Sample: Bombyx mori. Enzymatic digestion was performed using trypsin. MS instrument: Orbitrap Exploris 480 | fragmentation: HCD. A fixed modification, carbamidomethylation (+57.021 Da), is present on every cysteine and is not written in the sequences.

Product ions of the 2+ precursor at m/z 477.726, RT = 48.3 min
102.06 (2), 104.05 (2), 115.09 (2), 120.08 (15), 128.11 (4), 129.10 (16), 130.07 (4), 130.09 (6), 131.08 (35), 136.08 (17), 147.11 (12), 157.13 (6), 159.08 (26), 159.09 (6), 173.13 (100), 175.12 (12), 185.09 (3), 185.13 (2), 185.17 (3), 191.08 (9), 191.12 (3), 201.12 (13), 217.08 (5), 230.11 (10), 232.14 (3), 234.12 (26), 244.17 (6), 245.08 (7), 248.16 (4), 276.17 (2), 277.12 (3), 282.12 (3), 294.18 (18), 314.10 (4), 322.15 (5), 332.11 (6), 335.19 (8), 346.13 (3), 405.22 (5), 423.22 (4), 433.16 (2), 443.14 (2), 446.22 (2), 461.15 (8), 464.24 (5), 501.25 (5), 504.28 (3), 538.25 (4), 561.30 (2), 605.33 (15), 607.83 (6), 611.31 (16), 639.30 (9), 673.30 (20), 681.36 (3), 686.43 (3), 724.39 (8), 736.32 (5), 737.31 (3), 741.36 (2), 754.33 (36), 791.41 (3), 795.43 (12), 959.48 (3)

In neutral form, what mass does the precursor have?
In daltons, 953.437, from (m/z − 1.00728) × 2.

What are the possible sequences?
SLDTDEFK
Certainty: firm, 99%

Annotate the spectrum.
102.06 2 immonium E
104.05 2 n/a
115.09 2 n/a
120.08 15 immonium F
128.11 4 n/a
129.10 16 y1-H2O
130.07 4 n/a
130.09 6 y1-NH3
131.08 35 n/a
136.08 17 n/a
147.11 12 y1
157.13 6 n/a
159.08 26 n/a
159.09 6 n/a
173.13 100 a2
175.12 12 n/a
185.09 3 n/a
185.13 2 n/a
185.17 3 n/a
191.08 9 n/a
191.12 3 n/a
201.12 13 b2
217.08 5 n/a
230.11 10 n/a
232.14 3 n/a
234.12 26 n/a
244.17 6 n/a
245.08 7 n/a
248.16 4 n/a
276.17 2 y2-H2O
277.12 3 n/a
282.12 3 n/a
294.18 18 y2
314.10 4 int DTD-H2O
322.15 5 n/a
332.11 6 int DTD
335.19 8 n/a
346.13 3 int TDE
405.22 5 y3-H2O
423.22 4 y3
433.16 2 n/a
443.14 2 n/a
446.22 2 n/a
461.15 8 int DTDE
464.24 5 n/a
501.25 5 n/a
504.28 3 n/a
538.25 4 y4
561.30 2 n/a
605.33 15 n/a
607.83 6 n/a
611.31 16 n/a
639.30 9 y5
673.30 20 n/a
681.36 3 n/a
686.43 3 n/a
724.39 8 n/a
736.32 5 y6-H2O
737.31 3 n/a
741.36 2 n/a
754.33 36 y6
791.41 3 n/a
795.43 12 n/a
959.48 3 n/a
Another precursor seems to contribute: SAALFESTK (2+, m/z 477.25): 159.08 is b2, 230.11 is b3, 248.16 is y2, 335.19 is y3, 464.24 is y4, 611.31 is y5, 724.39 is y6, 795.43 is y7